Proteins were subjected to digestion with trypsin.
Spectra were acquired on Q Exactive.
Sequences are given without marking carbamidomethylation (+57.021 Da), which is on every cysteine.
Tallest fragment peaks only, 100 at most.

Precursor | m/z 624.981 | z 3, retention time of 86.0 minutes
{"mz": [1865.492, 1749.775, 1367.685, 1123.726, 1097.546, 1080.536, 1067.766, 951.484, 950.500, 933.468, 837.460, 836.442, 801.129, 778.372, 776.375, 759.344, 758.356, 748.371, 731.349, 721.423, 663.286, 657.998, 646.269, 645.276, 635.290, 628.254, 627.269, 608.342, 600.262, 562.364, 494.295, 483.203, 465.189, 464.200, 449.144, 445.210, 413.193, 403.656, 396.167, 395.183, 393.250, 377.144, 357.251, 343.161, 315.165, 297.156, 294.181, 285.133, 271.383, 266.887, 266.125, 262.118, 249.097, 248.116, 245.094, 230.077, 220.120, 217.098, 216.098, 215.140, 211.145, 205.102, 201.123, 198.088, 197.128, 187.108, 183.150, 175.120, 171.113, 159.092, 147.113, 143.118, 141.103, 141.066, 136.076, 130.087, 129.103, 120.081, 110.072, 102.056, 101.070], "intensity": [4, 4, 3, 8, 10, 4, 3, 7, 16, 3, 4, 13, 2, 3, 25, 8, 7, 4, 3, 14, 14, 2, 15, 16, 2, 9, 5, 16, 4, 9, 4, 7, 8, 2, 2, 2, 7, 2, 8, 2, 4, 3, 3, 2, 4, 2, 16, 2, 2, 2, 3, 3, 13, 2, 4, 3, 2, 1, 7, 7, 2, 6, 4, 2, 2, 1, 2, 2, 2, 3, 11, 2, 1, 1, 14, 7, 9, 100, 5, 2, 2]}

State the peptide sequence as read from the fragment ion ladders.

Precursor (3+) at m/z 624.981: neutral mass 1871.921 Da.

y series, C-terminal end first, starting from the mass of water plus a proton (19.018):
y1 147.113: +128.095 = K
y2 294.181: +147.068 = F
y3 393.250: +99.069 = V
y4 494.295: +101.045 = T
y5 608.342: +114.047 = N
y6 721.423: +113.081 = L/I
y7 836.442: +115.019 = D
y8 950.500: +114.058 = N
Final y -> MH+: 922.43 = a stretch that the mass alone does not identify

b series, read from the N-terminus, starting from a proton (1.007):
b2 266.125: +265.118 = a gap, perhaps H + Q
b3 413.193: +147.068 = F
b5 663.286: +250.093 = a gap, perhaps S + Y
b6 776.375: +113.089 = L/I

Given the precursor mass, the b ion at 776.375 and the y ion at 950.500 break bonds that are 147.06 apart: F

These singly charged ions give only part of the sequence: (265.118 Da)F(250.093 Da)LFNDLNTVFK. Leu and Ile weigh the same, so both are written L.

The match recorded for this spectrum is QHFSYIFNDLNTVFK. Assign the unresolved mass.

265.118: QH, 265.117 by calculation
250.093: SY, 250.095 by calculation
Total: 1871.921 Da calculated, 1871.921 Da from the precursor.

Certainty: 99%
Matched peaks: 101.070 a1+, 110.072 imm(H), 120.081 imm(F), 129.103 y1-H2O+, 130.087 y1-NH3+, 136.076 imm(Y), 147.113 y1+, 197.128 y3++, 198.088 int. NT-H2O, 201.123 int. TV, 216.098 int. NT, 230.077 int. ND, 248.116 b2-H2O+, 249.097 b2-NH3+, 262.118 int. FN, 266.125 b2+, 285.133 int. HF, 294.181 y2+, 297.156 int. NTV-H2O, 315.165 int. NTV, 343.161 int. NDL, 377.144 int. FND, 393.250 y3+, 395.183 b3-H2O+, 396.167 b3-NH3+, 413.193 b3+, 483.203 b4-NH3+, 494.295 y4+, 608.342 y5+, 635.290 a5+, 645.276 b5-H2O+, 646.269 b5-NH3+, 663.286 b5+, 721.423 y6+, 758.356 b6-H2O+, 759.344 b6-NH3+, 776.375 b6+, 836.442 y7+, 933.468 y8-NH3+, 950.500 y8+, 1080.536 y9-NH3+, 1097.546 y9+